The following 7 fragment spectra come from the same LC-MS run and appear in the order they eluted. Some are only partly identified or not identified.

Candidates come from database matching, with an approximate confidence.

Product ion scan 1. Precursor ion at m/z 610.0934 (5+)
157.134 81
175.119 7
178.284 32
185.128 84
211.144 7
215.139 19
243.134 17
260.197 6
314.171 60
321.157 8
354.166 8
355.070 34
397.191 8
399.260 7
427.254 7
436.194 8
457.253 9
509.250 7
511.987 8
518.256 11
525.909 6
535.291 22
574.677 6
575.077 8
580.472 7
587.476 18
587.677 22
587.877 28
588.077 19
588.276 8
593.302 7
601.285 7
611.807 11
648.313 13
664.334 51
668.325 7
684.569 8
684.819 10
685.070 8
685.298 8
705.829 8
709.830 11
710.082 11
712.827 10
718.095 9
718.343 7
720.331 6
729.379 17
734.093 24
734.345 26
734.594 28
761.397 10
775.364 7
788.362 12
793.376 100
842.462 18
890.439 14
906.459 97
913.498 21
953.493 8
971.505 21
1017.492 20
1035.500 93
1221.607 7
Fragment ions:
  175.12 y1+
  648.31 y5+
  761.40 y6+
  890.44 y7+
  1221.61 y10+
  788.36 y13++
  525.91 y13+++
  587.48 y26^5
  211.14 b2+
  587.68 y26^5 M+1
  587.88 y26^5 M+2
  588.08 y26^5 M+3
Match: IPTSMVHGVTLSTM[+15.9949]HGC[+57.0215]PPHEIEAIC[+57.0215]R (weak) / IPTSM[+15.9949]VHGVTLSTMHGC[+57.0215]PPHEIEAIC[+57.0215]R (very weak)
Same sequence; the site is what is uncertain.

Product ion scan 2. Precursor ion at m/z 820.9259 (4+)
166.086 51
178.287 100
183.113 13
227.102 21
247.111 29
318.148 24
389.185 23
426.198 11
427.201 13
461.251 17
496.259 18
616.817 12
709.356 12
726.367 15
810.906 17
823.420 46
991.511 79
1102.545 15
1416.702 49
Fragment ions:
  461.25 y3+
  726.37 y5+
  823.42 y6+
  991.51 y8+
  496.26 y8++
  1416.70 y12+
  247.11 b2+
  318.15 b3+
  389.19 b4+
  1102.55 y9-NH3+
  183.11 b2-CH4SO+
  810.91 b15-H2O++
  227.10 internal EP
  426.20 internal PEAQ
Match: VM[+15.9949]AAIEEEPVRQPATLIPEAQPAPHQWQK (strong)
Modified residues: oxidation on M2; Theoretical neutral mass: 3279.6710 Da; Precursor mass error: +1.1 ppm

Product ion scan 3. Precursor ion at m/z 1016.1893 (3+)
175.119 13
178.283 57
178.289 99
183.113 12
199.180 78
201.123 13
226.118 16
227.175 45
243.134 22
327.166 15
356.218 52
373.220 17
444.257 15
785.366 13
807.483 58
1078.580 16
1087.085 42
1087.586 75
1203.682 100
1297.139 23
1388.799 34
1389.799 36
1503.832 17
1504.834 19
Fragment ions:
  175.12 y1+
  373.22 y3+
  444.26 y4+
  807.48 y7+
  1203.68 y11+
  1388.80 y13+
  1503.83 y14+
  1087.09 y20++
  227.18 b2+
  356.22 b3+
  1078.58 y20-NH3++
  199.18 a2+
  226.12 internal PQ
  243.13 internal LE
  327.17 internal PQT
  1087.59 y20++ M+1
  1389.80 y13+ M+1
  1504.83 y14+ M+1
Match: ILEVSGC[+57.0215]DPQTTELDGKPLADHLLAPTR (strong)
Modified residues: carbamidomethylation on C7; Theoretical neutral mass: 3045.5441 Da; Precursor mass error: +0.6 ppm

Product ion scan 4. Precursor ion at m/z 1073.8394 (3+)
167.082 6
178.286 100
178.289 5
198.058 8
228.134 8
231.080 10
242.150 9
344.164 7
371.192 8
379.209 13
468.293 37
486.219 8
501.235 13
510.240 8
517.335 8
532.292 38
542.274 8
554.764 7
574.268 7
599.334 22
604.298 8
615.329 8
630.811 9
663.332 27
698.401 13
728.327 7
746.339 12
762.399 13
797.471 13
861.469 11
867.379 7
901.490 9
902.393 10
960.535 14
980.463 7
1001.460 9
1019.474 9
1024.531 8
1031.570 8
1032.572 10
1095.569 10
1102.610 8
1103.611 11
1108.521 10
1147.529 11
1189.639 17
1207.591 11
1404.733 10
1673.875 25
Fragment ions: none
Match: not identified
Seems to contain ions of: LQHYYQFQVVIKPSPDNIQELYLGSLK [z=3] - b2+ 242.15, b3+ 379.21, y5+ 517.34, b4+ 542.27, b7+ 980.46, b8+ 1108.52, b9+ 1207.59, y15+ 1673.88

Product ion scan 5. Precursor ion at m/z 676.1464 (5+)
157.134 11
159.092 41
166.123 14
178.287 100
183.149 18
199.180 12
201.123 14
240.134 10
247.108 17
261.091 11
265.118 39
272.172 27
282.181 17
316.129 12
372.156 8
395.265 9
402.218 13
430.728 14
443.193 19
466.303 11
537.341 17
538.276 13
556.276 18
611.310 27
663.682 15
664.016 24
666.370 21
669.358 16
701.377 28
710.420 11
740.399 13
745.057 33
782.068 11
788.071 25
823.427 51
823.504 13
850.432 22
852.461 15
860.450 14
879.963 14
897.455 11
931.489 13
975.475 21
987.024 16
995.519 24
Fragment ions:
  272.17 y2+
  666.37 y6+
  402.22 y7++
  860.45 y8+
  430.73 y8++
  975.48 y9+
  611.31 y11++
  823.43 y15++
  663.68 y18+++
  701.38 y19+++
  745.06 y20+++
  788.07 y21+++
  897.46 y24+++
  372.16 b3-H2O+
  443.19 b4-H2O+
  556.28 b5-H2O+
  669.36 b6-H2O+
  740.40 b7-H2O+
  265.12 a2+
  201.12 internal LS
  261.09 internal EM
  282.18 internal PAL
  316.13 internal WE
  395.27 internal PALL
  466.30 internal PALLA
  537.34 internal PALLAA
  159.09 imm W
  664.02 y18+++ M+1
Match: EYPALLAAWEMLSQKPDLVFVDGHGISHPR (strong)
Modified residues: none; Theoretical neutral mass: 3375.7074 Da; Precursor mass error: -3.5 ppm

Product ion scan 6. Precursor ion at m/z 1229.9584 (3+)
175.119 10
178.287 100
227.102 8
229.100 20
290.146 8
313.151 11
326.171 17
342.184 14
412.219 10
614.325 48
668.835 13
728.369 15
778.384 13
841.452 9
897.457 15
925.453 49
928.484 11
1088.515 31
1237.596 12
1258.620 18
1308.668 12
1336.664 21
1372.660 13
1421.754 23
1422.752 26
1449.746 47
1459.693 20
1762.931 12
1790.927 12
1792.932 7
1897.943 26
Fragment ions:
  175.12 y1+
  290.15 y2+
  614.33 y5+
  728.37 y6+
  841.45 y7+
  928.48 y8+
  1088.52 y9+
  1258.62 y11+
  1372.66 y12+
  1459.69 y13+
  1897.94 y17+
  778.38 b7+
  925.45 b8+
  1237.60 b11+
  1336.66 b12+
  668.84 b12++
  1449.75 b13+
  1790.93 b16+
  897.46 a8+
  1308.67 a12+
  1421.75 a13+
  1762.93 a16+
  227.10 internal PE
  229.10 internal PM
  313.15 internal PSQ
  326.17 internal PEV
  342.18 internal IPM
  412.22 internal PSQV
  1422.75 a13+ M+1
Match: NRGTSVYFPSQVIPMLPEVLSNGLC[+57.0215]SLNPQVDR (very strong)
Modified residues: carbamidomethylation on C25; Theoretical neutral mass: 3686.8549 Da; Precursor mass error: -0.4 ppm

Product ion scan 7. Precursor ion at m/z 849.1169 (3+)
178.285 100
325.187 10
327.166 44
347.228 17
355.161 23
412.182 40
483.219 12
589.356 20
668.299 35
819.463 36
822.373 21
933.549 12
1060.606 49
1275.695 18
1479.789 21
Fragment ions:
  347.23 y3+
  589.36 y5+
  819.46 y7+
  1060.61 y10+
  1275.70 y12+
  1479.79 y14+
  355.16 b4+
  412.18 b5+
  483.22 b6+
  668.30 b8+
  822.37 b10-H2O+
  327.17 a4+
Match: [-17.0265]-QSGVGANATALIGFSQGAIMVLESIK (strong)
Modified residues: cyclisation to pyroglutamate on the N-terminus; Theoretical neutral mass: 2544.3258 Da; Precursor mass error: +1.2 ppm

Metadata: Sample organism: Escherichia coli. Anti-FLAG pulldown with TEV elution; sulfo-SDA crosslinking (50-1000 µM) with UV stimulation at 365 nm; LysC/trypsin digestion; Superdex peptide SEC fractionation; nanoLC on 50 cm EASY-Spray C18; Orbitrap Fusion Lumos DDA with HCD; xiSEARCH. Recorded for this sample: run type: fraction series; strain: K12; material: affinity pull-down eluate from cell lysate; genotype: SPA-tagged nusG; treatment: anti-FLAG pull-down, bait NusG; extract: sulfo-SDA crosslinked tryptic peptides, peptide size exclusion fraction; fraction: SEC fraction 06. Digestion: trypsin. Tandem mass spectra were obtained on Orbitrap Fusion Lumos.